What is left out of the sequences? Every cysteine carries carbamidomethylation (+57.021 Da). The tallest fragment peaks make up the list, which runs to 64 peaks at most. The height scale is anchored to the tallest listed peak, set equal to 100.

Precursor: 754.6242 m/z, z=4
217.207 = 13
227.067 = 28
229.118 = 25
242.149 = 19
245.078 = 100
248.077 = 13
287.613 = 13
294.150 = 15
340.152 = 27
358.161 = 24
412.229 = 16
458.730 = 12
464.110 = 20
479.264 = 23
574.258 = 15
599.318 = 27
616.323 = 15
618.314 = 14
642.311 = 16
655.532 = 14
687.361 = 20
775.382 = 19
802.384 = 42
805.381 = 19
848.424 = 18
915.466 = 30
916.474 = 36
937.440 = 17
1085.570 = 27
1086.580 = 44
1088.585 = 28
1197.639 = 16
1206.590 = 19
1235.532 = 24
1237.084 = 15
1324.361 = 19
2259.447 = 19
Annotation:
479.26 → y_4
616.32 → y_5
687.36 → y_6
802.38 → y_7
915.47 → y_8
1085.57 → y_10
245.08 → b_2
358.16 → b_3
227.07 → b_2-H2O
340.15 → b_3-H2O
Top candidate: EDLVDMFIVHTMEEIQGLIDAHGQFK 0.90
Molecular formula: C134H207N33O42S2 | Precursor mass error: +5.3 ppm | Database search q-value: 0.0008 | Observed mass: 3014.468 Da | Order not shown by the fragments: E1-D2, V4-Q16, G17-L18, G23-K26

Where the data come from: Peptides were generated by digestion with trypsin. For these measurements the instrument was Q Exactive HF.